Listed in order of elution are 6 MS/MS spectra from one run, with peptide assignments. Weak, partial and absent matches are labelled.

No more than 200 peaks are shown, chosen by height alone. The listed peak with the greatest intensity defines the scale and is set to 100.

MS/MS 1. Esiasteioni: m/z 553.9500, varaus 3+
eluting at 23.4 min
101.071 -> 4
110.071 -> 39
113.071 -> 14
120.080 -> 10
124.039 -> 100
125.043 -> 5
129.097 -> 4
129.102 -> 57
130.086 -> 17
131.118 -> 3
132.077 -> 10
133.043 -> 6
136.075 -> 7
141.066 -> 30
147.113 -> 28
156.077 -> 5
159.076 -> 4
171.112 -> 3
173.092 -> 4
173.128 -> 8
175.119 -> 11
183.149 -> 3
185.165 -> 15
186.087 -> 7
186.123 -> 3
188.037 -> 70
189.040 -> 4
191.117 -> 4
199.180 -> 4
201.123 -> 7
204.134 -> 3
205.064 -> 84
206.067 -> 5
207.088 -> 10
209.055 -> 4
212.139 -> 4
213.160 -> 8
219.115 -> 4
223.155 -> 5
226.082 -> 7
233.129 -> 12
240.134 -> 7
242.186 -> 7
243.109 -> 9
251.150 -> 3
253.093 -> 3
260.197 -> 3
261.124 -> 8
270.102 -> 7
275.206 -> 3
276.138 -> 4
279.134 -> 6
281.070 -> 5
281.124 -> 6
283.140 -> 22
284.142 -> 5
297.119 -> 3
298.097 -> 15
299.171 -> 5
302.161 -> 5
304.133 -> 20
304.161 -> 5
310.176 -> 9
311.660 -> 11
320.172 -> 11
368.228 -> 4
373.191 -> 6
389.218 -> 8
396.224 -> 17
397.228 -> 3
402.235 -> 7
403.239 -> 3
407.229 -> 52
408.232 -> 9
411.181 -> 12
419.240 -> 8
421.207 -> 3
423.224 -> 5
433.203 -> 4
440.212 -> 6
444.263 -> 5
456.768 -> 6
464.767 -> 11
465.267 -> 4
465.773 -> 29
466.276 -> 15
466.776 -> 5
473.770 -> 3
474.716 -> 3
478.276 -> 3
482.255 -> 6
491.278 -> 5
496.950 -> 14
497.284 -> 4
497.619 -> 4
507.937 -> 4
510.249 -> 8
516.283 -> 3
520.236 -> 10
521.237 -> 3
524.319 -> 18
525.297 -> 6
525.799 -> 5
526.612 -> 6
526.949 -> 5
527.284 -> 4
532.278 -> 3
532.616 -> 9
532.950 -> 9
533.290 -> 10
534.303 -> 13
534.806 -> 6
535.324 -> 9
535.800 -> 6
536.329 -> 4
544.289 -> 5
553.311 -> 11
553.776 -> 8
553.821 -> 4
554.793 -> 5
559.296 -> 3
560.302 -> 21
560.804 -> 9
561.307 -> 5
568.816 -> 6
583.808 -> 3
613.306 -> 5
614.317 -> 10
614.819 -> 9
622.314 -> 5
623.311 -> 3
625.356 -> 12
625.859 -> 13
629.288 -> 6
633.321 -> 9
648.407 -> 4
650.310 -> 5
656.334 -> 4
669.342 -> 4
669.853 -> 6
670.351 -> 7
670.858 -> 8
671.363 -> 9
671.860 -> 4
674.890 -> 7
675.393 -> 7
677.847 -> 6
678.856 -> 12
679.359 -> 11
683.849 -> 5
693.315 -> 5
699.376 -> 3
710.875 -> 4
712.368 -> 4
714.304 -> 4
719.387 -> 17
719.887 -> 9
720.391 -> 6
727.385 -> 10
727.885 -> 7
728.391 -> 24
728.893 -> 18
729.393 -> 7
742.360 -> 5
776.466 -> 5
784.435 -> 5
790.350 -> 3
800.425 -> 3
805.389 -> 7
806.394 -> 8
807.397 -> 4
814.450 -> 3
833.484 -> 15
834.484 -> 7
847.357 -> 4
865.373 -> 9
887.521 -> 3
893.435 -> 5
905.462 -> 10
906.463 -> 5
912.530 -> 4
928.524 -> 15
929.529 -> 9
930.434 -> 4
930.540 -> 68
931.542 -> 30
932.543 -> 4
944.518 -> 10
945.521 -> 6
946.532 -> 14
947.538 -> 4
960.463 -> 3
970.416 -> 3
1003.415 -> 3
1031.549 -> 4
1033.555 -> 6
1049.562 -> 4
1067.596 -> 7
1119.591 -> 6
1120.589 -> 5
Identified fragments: no assignments
Candidate: unknown

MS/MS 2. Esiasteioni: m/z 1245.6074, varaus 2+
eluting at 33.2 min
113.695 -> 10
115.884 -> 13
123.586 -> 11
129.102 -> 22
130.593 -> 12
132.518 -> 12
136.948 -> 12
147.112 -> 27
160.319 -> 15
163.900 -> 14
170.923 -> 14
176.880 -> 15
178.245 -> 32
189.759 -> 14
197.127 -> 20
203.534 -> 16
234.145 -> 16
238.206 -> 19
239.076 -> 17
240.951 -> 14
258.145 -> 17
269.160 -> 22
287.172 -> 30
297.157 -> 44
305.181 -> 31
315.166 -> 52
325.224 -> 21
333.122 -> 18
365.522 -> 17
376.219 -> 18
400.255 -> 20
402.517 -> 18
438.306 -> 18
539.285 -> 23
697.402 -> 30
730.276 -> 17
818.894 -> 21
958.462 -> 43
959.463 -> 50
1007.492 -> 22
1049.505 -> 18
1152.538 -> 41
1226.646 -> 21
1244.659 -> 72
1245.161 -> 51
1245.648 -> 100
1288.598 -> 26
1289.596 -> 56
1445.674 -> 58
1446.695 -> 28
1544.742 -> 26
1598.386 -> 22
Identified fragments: 129.102: y1-H2O; 147.112: y1; 234.145: y2; 258.145: int GSI; 287.172: y3-H2O; 297.157: b4-H2O; 305.181: y3; 315.166: b4; 333.122: int NM[Oxidation]A; 376.219: y4; 539.285: y5; 1289.596: y13; 1445.674: y15; 1544.742: y16
Candidate: GGSIINM[Oxidation]ASVVGVHGNAGQAN[Deamidated]YAASK
Probability: 0.65
Alternative assignments: GGSIINM[Oxidation]ASVVGVHGNAGQ[Deamidated]ANYAASK (confidence 0.10); GGSIINM[Oxidation]ASVVGVHGN[Deamidated]AGQANYAASK (confidence 0.10)
The fragments leave the site open.
Protein: 3-oxoacyl-[acyl-carrier-protein] reductase (fabG, A0A0H5BA35)
Organism: Prevotella intermedia

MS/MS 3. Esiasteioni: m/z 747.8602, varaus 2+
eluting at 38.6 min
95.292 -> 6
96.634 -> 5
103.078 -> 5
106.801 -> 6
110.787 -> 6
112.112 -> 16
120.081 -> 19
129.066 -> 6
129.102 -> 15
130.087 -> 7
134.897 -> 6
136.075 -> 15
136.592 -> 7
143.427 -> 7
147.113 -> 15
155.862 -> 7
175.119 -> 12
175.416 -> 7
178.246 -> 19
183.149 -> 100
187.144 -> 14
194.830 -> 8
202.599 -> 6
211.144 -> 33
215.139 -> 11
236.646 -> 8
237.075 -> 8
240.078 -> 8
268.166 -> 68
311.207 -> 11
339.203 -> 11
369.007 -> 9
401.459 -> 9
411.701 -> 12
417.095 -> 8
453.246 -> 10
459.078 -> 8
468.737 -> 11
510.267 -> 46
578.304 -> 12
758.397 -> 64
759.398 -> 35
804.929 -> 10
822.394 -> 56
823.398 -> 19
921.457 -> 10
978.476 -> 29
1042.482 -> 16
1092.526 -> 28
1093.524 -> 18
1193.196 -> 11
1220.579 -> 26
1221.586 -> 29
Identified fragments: 120.081: immonium F; 129.066: int GA; 136.075: immonium Y; 175.119: y1; 183.149: a2; 211.144: b2; 268.166: b3; 311.207: a4; 339.203: b4; 411.701: y7++; 453.246: b5; 510.267: b6; 578.304: y5; 758.397: y7-CH4SO; 759.398: y7-CH4SO 13C; 822.394: y7; 823.398: y7 13C; 921.457: y8-CH4SO; 978.476: y9-CH4SO; 1042.482: y9; 1092.526: y10-CH4SO; 1093.524: y10-CH4SO 13C; 1220.579: y12-CH4SO; 1221.586: y12-CH4SO 13C
Candidate: [Delta:H(2)C(2)]-ALGANGYPM[Oxidation]AAFNR
Probability: 0.85
Theoretical neutral mass: 1493.7085 Da
Residues the ladder does not order: A1-L2, P8-M9, A10-N13

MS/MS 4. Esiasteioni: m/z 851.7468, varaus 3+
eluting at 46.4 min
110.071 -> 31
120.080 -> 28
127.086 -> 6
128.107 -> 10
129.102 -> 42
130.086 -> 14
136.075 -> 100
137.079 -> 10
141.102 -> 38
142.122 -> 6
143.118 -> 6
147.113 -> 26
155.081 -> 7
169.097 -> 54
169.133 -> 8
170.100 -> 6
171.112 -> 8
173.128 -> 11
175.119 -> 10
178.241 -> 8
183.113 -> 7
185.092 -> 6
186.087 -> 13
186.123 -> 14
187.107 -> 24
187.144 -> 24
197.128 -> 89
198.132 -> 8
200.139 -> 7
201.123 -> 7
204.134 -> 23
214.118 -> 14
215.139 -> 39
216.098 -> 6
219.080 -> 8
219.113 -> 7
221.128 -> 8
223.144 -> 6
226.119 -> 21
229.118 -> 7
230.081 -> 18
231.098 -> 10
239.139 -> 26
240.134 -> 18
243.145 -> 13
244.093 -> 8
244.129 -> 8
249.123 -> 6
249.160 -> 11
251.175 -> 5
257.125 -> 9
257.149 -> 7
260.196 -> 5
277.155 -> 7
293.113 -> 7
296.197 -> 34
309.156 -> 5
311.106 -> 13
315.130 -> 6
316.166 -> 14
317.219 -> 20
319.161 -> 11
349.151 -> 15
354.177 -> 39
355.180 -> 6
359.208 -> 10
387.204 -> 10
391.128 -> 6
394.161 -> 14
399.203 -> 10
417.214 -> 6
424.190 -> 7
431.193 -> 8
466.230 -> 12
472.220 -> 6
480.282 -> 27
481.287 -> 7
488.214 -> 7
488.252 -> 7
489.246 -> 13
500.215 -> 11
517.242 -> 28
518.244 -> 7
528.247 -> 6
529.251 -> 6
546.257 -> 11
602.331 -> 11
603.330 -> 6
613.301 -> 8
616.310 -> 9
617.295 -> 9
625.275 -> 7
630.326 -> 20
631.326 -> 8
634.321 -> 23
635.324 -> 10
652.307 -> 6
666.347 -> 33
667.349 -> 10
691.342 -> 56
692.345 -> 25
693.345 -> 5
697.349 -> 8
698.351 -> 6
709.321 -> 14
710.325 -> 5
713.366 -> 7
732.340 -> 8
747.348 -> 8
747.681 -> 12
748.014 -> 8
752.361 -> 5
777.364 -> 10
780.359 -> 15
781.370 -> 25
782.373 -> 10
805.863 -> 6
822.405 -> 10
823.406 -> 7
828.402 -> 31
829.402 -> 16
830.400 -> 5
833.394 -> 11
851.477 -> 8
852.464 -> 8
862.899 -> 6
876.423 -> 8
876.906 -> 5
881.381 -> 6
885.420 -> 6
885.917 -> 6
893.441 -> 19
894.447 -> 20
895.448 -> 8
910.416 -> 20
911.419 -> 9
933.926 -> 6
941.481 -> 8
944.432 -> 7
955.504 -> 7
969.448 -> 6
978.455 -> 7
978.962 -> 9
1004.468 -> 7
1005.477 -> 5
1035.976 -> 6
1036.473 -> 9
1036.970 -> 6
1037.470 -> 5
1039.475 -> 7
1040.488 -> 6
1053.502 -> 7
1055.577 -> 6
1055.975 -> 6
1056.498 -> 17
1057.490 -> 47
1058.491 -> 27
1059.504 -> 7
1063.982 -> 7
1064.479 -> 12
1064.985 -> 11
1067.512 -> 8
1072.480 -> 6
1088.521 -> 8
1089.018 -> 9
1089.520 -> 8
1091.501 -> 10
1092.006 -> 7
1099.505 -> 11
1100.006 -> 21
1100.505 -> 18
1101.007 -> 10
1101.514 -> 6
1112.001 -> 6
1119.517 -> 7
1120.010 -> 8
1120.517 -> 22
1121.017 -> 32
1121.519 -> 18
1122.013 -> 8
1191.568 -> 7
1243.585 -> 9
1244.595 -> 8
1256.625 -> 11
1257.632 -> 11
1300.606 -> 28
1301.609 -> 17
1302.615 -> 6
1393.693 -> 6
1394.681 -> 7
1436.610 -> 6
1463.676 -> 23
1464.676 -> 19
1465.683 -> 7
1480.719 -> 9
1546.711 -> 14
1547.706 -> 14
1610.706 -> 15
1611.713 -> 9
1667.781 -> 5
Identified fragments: 120.080: immonium F; 129.102: y1-H2O; 130.086: y1-NH3; 136.075: immonium Y; 137.079: immonium Y 13C; 147.113: y1; 187.144: a2; 197.128: b2-H2O; 198.132: b2-H2O 13C; 215.139: b2; 226.119: int PAG; 257.125: int AGQ; 260.196: y2; 296.197: b3-H2O; 317.219: y3; 349.151: int GQY; 354.177: int PAGQ; 355.180: int PAGQ 13C; 424.190: int YIM[Oxidation]; 480.282: y4; 481.287: y4 13C; 517.242: int PAGQY; 518.244: int PAGQY 13C; 529.251: y9++; 630.326: int PAGQYI; 631.326: int PAGQYI 13C; 666.347: y6; 667.349: y6 13C; 732.340: y12++; 747.348: y19+++; 747.681: y19+++ 13C; 748.014: y19+++ 13C2; 781.370: y7; 782.373: y7 13C; 805.863: y13++; 822.405: b14++; 910.416: y8; 911.419: y8 13C; 1004.468: y17-CH4SO++; 1036.473: y17++; 1036.970: y17++ 13C; 1037.470: y17++ 13C2; 1039.475: y9-H2O; 1057.490: y9; 1058.491: y9 13C; 1088.521: y19-CH4SO++; 1089.018: y19-CH4SO++ 13C; 1089.520: y19-CH4SO++ 13C2; 1112.001: y19-NH3++; 1120.517: y19++; 1121.017: y19++ 13C; 1121.519: y19++ 13C2; 1122.013: y19++ 13C3; 1243.585: y10; 1244.595: y10 13C; 1300.606: y11; 1301.609: y11 13C; 1302.615: y11 13C2; 1463.676: y12; 1464.676: y12 13C; 1465.683: y12 13C2; 1546.711: y13-CH4SO; 1547.706: y13-CH4SO 13C; 1610.706: y13; 1611.713: y13 13C
Candidate: ITVPAGQYIM[Oxidation]YGK[Carboxymethyl]FEDGEYGIK
Probability: 0.75

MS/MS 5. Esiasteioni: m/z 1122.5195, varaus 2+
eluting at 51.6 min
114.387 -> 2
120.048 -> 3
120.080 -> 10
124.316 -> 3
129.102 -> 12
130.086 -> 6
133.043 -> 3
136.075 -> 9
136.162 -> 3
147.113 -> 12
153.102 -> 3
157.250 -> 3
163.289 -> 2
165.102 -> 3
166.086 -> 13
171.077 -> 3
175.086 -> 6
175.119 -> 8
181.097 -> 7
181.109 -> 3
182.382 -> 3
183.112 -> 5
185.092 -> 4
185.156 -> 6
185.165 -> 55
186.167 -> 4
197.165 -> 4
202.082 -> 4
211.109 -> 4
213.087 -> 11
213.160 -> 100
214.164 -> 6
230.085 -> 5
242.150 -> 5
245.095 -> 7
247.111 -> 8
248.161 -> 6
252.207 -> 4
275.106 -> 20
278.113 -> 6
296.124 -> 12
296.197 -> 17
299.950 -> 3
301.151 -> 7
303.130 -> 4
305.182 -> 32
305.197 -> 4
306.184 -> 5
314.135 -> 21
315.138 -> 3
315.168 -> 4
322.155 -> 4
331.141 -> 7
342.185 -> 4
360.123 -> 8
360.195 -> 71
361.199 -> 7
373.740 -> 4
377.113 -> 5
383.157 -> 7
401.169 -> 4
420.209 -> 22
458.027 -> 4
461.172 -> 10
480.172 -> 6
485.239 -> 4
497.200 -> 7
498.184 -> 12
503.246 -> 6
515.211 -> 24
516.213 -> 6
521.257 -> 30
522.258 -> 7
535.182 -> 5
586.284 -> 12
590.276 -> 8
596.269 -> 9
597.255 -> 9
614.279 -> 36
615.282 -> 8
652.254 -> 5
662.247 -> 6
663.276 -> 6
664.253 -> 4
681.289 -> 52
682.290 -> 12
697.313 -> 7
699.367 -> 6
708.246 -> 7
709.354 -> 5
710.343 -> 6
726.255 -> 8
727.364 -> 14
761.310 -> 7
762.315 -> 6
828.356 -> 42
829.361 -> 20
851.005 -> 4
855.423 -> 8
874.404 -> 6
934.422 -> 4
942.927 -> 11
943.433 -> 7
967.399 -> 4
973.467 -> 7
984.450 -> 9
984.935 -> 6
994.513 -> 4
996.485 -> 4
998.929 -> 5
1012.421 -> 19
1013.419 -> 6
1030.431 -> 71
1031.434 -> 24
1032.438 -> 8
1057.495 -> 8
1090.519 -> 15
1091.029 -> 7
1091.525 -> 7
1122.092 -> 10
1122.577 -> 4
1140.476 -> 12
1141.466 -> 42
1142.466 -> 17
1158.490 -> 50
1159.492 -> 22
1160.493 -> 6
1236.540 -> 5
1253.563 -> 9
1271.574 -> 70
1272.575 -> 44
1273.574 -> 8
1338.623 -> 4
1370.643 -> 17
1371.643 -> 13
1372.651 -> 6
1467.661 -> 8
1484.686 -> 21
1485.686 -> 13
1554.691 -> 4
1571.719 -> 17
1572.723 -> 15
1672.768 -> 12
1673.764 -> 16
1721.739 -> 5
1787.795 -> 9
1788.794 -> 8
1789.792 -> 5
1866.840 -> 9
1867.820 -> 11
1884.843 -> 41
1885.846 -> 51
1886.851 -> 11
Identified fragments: 120.080: immonium F; 129.102: y1-H2O; 130.086: y1-NH3; 133.043: immonium C(cam); 147.113: y1; 185.092: int PD-CO; 185.165: a2; 186.167: a2 13C; 202.082: int SN; 213.087: int PD; 213.160: b2; 214.164: b2 13C; 242.150: int LQ; 245.095: int M[Oxidation]P; 247.111: int VM[Oxidation]; 248.161: y2; 296.124: int PDT-H2O; 296.197: b3-CH4SO; 301.151: int SNV; 303.130: int TSN; 305.182: y3; 306.184: y3 13C; 314.135: int PDT; 315.138: int PDT 13C; 331.141: int QW[Oxidation]; 342.185: b3-H2O; 360.123: int M[Oxidation]PD; 360.195: b3; 361.199: b3 13C; 377.113: int C[Carbamidomethyl]TD; 401.169: int PDTS; 420.209: y4; 461.172: int M[Oxidation]PDT; 503.246: y5-H2O; 515.211: int PDTSN; 516.213: int PDTSN 13C; 521.257: y5; 522.258: y5 13C; 614.279: int PDTSNV; 615.282: int PDTSNV 13C; 663.276: y6-H2O; 681.289: y6; 682.290: y6 13C; 828.356: y7; 829.361: y7 13C; 874.404: b8; 942.927: y16++; 943.433: y16++ 13C; 973.467: b9; 1012.421: y8-H2O; 1013.419: y8-H2O 13C; 1030.431: y8; 1031.434: y8 13C; 1032.438: y8 13C2; 1090.519: precursor-CH4SO++; 1091.029: precursor-CH4SO++ 13C; 1091.525: precursor-CH4SO++ 13C2; 1140.476: y9-H2O; 1141.466: y9-NH3; 1142.466: y9-NH3 13C; 1158.490: y9; 1159.492: y9 13C; 1160.493: y9 13C2; 1253.563: y10-H2O; 1271.574: y10; 1272.575: y10 13C; 1273.574: y10 13C2; 1370.643: y11; 1371.643: y11 13C; 1372.651: y11 13C2; 1467.661: y12-NH3; 1484.686: y12; 1485.686: y12 13C; 1554.691: y13-NH3; 1571.719: y13; 1572.723: y13 13C; 1672.768: y14; 1673.764: y14 13C; 1787.795: y15; 1788.794: y15 13C; 1789.792: y15 13C2; 1866.840: y16-H2O; 1867.820: y16-NH3; 1884.843: y16; 1885.846: y16 13C; 1886.851: y16 13C2
Candidate: LVM[Oxidation]PDTSNVLQW[Oxidation]FC[Carbamidomethyl]TDGTK
Probability: 0.75

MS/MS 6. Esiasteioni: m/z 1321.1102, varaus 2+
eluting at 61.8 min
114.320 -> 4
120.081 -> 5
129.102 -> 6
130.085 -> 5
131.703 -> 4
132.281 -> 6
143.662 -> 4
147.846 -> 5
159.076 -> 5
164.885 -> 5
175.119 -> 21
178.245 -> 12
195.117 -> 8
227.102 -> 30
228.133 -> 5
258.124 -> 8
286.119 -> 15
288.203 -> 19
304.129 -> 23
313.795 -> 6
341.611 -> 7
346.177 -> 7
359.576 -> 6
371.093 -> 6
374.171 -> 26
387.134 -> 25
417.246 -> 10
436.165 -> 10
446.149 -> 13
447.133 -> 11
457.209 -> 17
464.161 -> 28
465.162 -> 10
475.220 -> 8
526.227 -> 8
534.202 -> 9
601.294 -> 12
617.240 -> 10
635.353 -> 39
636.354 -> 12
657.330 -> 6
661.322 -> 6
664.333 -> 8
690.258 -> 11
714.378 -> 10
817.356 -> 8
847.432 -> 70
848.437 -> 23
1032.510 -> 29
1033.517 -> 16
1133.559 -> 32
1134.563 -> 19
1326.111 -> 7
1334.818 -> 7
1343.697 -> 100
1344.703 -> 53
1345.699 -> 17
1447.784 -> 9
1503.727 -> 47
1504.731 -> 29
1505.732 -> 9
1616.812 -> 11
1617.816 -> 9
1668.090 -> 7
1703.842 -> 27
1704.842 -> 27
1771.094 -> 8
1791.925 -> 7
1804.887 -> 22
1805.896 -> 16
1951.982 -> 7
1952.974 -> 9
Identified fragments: 120.081: immonium F; 159.076: int TG; 175.119: y1; 227.102: int PE; 286.119: b2-H2O; 288.203: y2; 304.129: b2; 374.171: int PEF; 387.134: int C[Carbamidomethyl]PE; 417.246: y3; 436.165: a3; 446.149: b3-H2O; 447.133: b3-NH3; 464.161: b3; 465.162: b3 13C; 475.220: int PEFT; 534.202: int C[Carbamidomethyl]PEF; 635.353: y5; 636.354: y5 13C; 690.258: b5; 847.432: y7; 848.437: y7 13C; 1032.510: y9; 1033.517: y9 13C; 1133.559: y10; 1134.563: y10 13C; 1343.697: y12; 1344.703: y12 13C; 1345.699: y12 13C2; 1503.727: y13; 1504.731: y13 13C; 1505.732: y13 13C2; 1616.812: y14; 1617.816: y14 13C; 1703.842: y15; 1704.842: y15 13C; 1804.887: y16; 1805.896: y16 13C
Candidate: [Acetyl]-FNC[Carbamidomethyl]PEFTSLC[Carbamidomethyl]PITGQPDFAEIR
Probability: 0.70

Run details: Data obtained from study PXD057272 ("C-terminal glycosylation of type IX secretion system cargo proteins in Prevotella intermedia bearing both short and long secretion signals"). Sample from Prevotella intermedia ATCC 25611 = DSM 20706. The study characterises C-terminal glycosylation and signal cleavage of type IX secretion system cargo proteins in Prevotella intermedia, which carry short or long C-terminal signal domains. Membrane and outer membrane vesicle fractions were partially deglycosylated, separated by SDS-PAGE into gel segments and analysed by LC-MS/MS; culture fluid proteins below 10 kDa were analysed to locate cleavage sites. Digestion was done with trypsin. Instrument for these spectra: Orbitrap Fusion Lumos.